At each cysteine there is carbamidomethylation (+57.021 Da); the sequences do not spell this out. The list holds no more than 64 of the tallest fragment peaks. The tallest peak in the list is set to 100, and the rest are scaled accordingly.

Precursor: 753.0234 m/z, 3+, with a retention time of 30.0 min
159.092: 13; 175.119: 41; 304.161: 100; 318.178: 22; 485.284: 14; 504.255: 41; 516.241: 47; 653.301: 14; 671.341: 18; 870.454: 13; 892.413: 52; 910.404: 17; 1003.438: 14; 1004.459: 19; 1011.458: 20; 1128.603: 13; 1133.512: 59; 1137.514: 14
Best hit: VGGATREFDAEITEQHPDER
Certainty: 0.90
Mods: none | Elemental formula: C94H145N29O36 | Calculated monoisotopic mass: 2256.0407 Da | Precursor mass error: +3.4 ppm | Intensity explained: 60% | Bond coverage: 8 of 19 | Observed mass: 2256.048 Da | Stretches of unproven order: V1-E7, F8-E11, E14-Q15, P17-D18
Interpreted peaks: 175.12 y1 | 304.16 y2 | 516.24 y4 | 653.30 y5 | 671.34 b7 | 910.40 y7 | 1011.46 y8 | 1133.51 b11
Looks chimeric with: LLERDHEEDVQASTEWGNK (3+, m/z 752.69): 318.18 y3 | 504.26 y4 | 892.41 y8 | 1137.51 b9

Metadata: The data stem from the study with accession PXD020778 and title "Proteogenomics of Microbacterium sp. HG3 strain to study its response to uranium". Derived from Microbacterium sp. Enzyme: trypsin. The mass spectrometer used for acquisition was Q Exactive HF.